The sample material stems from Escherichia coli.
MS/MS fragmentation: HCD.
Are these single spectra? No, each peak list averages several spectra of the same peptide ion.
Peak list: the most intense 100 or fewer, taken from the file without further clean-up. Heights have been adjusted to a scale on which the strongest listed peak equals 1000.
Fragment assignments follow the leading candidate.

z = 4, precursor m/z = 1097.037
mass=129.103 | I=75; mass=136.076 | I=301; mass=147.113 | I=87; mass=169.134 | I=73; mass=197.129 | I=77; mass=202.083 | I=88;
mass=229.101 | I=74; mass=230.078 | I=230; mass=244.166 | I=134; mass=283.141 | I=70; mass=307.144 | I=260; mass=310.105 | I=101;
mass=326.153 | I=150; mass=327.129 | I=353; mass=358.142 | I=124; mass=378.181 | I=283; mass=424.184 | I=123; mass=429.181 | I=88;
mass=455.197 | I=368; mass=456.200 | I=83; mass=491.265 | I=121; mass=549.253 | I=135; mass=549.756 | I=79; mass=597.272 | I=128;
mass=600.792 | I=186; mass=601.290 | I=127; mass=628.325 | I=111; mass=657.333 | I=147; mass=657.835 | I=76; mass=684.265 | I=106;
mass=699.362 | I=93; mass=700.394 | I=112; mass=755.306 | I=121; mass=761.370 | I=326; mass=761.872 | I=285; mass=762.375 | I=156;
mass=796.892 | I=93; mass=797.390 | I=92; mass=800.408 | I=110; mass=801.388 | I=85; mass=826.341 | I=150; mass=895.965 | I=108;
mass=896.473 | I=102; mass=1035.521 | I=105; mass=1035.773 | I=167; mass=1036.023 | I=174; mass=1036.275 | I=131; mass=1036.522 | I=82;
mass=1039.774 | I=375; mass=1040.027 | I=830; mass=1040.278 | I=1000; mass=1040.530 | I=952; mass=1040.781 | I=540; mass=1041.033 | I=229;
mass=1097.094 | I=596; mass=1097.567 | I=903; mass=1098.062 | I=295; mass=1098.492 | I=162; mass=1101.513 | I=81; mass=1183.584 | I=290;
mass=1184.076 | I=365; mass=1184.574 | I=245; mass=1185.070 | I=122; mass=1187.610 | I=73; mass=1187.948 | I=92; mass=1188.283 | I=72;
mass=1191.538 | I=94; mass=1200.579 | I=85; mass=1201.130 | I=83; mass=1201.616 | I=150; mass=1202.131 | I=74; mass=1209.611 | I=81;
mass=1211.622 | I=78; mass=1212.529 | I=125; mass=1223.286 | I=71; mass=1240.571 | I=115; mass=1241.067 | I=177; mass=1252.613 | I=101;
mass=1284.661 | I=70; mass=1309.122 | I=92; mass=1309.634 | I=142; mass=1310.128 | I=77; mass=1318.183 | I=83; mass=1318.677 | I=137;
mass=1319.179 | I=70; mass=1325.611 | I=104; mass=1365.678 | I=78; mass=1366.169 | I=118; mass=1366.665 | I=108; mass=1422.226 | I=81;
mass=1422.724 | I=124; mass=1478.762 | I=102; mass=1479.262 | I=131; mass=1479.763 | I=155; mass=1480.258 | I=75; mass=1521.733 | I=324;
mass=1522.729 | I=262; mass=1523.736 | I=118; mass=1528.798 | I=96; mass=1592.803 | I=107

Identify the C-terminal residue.
It is lysine (K).

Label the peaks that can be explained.
129.103 is y1-H2O; 136.076 is immonium Y; 147.113 is y1; 169.134 is internal PV-CO; 197.129 is internal PV; 202.083 is a2; 229.101 is internal PM; 230.078 is b2; 283.141 is internal PGQ; 307.144 is y2; 310.105 is b3-NH3; 326.153 is internal PPM; 327.129 is b3; 358.142 is internal PME; 378.181 is y3; 424.184 is b4; 429.181 is internal PMEA; 455.197 is internal PPME; 456.200 is internal PPME M+1; 491.265 is y4; 549.253 is y9 2+; 549.756 is y9 2+ M+1; 597.272 is internal PPMEAA; 628.325 is y5; 684.265 is b6; 699.362 is y6; 755.306 is b7; 761.370 is y13 2+; 761.872 is y13 2+ M+1; 762.375 is y13 2+ M+2; 796.892 is y14 2+; 797.390 is y14 2+ M+1; 800.408 is y7; 826.341 is b8; 1039.774 is y39 4+; 1040.027 is y39 4+ M+1; 1040.278 is y39 4+ M+2; 1040.530 is y39 4+ M+3; 1183.584 is y22 2+; 1184.076 is y22 2+ M+1; 1184.574 is y22 2+ M+2; 1185.070 is y22 2+ M+3; 1212.529 is y10; 1309.122 is y24 2+; 1309.634 is y24 2+ M+1; 1310.128 is y24 2+ M+2; 1325.611 is y11; 1365.678 is y25 2+; 1366.169 is y25 2+ M+1; 1366.665 is y25 2+ M+2; 1422.226 is y26 2+; 1422.724 is y26 2+ M+1; 1478.762 is y27 2+; 1479.262 is y27 2+ M+1; 1479.763 is y27 2+ M+2; 1480.258 is y27 2+ M+3; 1521.733 is y13; 1522.729 is y13 M+1; 1523.736 is y13 M+2

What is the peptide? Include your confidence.
NDPPMEAAGFTAQVIILNHPGQISAGYAPVLDC(+57.02)HTAHIAC(+57.02)K [secure, 99%]